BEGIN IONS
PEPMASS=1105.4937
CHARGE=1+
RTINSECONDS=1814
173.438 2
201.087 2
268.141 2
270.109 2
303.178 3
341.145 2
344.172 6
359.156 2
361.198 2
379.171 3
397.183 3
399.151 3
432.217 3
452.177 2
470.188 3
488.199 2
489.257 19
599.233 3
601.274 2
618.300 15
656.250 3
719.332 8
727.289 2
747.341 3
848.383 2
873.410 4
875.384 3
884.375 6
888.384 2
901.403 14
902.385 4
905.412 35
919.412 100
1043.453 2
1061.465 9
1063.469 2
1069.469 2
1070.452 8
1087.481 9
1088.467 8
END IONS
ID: AEGTEEGARW (firm, 99%)
Elemental formula: C46H68N14O18
Calculated monoisotopic mass: 1104.4836 Da
Precursor mass error: +2.6 ppm
Cleavages seen: 7 of 9
Residues whose order the peaks leave open: A1-E2, G7-A8
Explained peaks: b2 = 201.087; b4 = 359.156; y2 = 361.198; b5-18 = 470.188; b5 = 488.199; y4 = 489.257; b6-18 = 599.233; y5-17 = 601.274; y5 = 618.300; b7-18 = 656.250; b8-18 = 727.289; y6 = 747.341; y7 = 848.383; a9 = 873.410; b9-17 = 884.375; y8-17 = 888.384; b9 = 901.403; y8 = 905.412; prec-18 = 1087.481; prec-17 = 1088.467

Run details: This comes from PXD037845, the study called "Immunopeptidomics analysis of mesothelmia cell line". Source species: Homo sapiens. Digestion protocol: none (no protease). Acquisition was done on Orbitrap Fusion.